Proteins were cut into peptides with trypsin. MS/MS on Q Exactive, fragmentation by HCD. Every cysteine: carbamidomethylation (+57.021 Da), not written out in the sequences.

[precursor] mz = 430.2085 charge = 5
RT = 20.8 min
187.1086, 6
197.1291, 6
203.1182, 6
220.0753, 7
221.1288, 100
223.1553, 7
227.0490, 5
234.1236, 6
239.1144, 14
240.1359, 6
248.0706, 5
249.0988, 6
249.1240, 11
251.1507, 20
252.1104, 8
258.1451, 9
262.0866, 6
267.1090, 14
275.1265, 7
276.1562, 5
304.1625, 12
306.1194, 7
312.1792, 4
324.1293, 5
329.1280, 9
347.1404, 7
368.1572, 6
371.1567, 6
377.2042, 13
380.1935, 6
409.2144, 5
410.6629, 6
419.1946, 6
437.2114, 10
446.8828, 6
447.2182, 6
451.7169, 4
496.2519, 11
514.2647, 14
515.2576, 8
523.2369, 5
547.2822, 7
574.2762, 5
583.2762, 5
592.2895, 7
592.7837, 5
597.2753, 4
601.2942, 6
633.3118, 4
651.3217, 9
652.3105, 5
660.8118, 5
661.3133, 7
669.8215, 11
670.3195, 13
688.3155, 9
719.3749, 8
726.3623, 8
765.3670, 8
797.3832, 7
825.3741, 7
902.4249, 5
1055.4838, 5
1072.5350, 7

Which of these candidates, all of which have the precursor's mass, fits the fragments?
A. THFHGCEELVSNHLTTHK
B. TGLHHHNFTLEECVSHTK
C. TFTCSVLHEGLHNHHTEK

C.

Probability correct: 99%
Ion assignments:
  276.1562 y2
  377.2042 y3
  514.2647 y4
  651.3217 y5
  765.3670 y6
  902.4249 y7
  451.7169 y7^2+
  1072.5350 y9
  601.2942 y10^2+
  669.8215 y11^2+
  446.8828 y11^3+
  726.3623 y12^2+
  249.1240 b2
  258.1451 y2-18
  496.2519 y4-18
  633.3118 y5-18
  592.2895 y10-18^2+
  592.7837 y10-17^2+
  660.8118 y11-18^2+
  661.3133 y11-17^2+
  221.1288 a2
  187.1086 int. SV
  220.0753 int. CS-28
  223.1553 int. LH-28
  239.1144 int. HT
  248.0706 int. CS
  249.0988 int. HE-18
  251.1507 int. LH
  252.1104 int. HN
  262.0866 int. TC
  267.1090 int. HE
  275.1265 int. HH
  306.1194 int. HEG-18
  324.1293 int. HEG
  329.1280 int. CSV-18
  347.1404 int. CSV
  368.1572 int. HTE
  380.1935 int. LHE
  447.2182 y11^3+ M+1
  670.3195 y11^2+ M+1